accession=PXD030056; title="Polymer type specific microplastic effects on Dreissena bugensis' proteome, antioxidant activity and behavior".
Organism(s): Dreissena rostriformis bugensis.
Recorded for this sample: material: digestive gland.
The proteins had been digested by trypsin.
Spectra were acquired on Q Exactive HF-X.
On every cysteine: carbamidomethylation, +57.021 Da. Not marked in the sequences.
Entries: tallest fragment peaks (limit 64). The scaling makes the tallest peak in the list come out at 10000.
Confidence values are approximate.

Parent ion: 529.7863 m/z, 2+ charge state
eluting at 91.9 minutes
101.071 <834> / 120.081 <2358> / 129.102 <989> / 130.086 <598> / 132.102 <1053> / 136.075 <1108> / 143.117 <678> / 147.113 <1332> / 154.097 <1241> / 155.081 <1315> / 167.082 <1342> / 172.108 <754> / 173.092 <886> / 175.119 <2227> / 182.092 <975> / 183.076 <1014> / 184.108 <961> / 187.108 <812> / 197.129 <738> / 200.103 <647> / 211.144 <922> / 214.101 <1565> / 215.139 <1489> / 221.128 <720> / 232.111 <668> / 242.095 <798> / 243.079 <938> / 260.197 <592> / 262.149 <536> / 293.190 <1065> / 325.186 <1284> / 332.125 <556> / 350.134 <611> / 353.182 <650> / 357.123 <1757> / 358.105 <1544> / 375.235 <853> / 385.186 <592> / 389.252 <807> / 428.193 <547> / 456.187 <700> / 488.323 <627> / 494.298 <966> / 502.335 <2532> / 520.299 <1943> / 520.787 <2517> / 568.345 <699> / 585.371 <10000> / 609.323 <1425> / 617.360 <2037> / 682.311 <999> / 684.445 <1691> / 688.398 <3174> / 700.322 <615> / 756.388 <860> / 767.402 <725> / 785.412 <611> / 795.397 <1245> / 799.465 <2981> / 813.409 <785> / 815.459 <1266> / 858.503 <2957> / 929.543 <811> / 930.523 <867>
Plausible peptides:
* QMDVPLLSR | 65%
* QMDVPILSR | 35%
Neutral mass: 1057.558 Da
Identified fragments, assuming the first: a1 (101.071); y1 (175.119); a2 (232.111); b2-H2O (242.095); b2-NH3 (243.079); y2 (262.149); y5++ (293.190); b3-H2O (357.123); b3-NH3 (358.105); y3 (375.235); b4-H2O (456.187); y4 (488.323); p-H2O++ (520.787); y5-NH3 (568.345); y5 (585.371); y6 (684.445); y7 (799.465); y8 (930.523)